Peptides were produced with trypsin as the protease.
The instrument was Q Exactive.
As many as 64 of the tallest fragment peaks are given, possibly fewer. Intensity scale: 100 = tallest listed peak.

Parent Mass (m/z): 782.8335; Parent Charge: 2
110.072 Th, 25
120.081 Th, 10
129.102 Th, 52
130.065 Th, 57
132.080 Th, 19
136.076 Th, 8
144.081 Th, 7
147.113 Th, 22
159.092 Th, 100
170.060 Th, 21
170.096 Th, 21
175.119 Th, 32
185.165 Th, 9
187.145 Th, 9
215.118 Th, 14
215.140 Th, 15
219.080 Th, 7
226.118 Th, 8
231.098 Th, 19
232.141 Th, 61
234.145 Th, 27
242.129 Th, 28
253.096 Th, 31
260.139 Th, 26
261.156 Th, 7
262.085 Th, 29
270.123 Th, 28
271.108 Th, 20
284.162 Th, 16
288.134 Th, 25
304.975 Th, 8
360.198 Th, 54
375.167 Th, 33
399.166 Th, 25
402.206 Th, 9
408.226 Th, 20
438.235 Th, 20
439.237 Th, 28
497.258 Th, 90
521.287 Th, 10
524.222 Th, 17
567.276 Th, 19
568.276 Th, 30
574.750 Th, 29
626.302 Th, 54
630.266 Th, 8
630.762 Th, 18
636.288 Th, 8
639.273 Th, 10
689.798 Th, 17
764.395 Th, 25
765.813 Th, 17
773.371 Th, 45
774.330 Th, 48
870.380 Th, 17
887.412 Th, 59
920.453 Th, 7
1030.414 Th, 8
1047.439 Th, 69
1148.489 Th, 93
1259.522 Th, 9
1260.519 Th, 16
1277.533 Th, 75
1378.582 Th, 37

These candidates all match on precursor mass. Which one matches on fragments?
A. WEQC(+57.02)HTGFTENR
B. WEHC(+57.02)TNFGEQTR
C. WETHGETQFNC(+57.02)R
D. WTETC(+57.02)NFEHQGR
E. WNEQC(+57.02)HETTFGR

Choice D (WTETC(+57.02)NFEHQGR).

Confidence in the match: firm, 99%
Fragment ions: 159.092: immonium W | 1148.489: y9 | 497.258: y4 | 1277.533: y10 | 1047.439: y8 | 232.141: y2 | 887.412: y7 | 360.198: y3 | 626.302: y5 | 774.330: prec-NH3(2+) | 773.371: y6 | 1378.582: y11 | 175.119: y1 | 574.750: y9(2+) | 262.085: TC(+57.02) internal | 270.123: b2-H2O | 260.139: a2 | 110.072: immonium H | 288.134: b2 | 399.166: b3-H2O | 231.098: TE internal | 630.762: y10-NH3(2+) | 524.222: y8(2+) | 689.798: y11(2+) | 870.380: y7-NH3 | 1260.519: y10-NH3 | 639.273: y10(2+) | 120.081: immonium F | 1259.522: y10-H2O | 630.266: y10-H2O(2+) | 1030.414: y8-NH3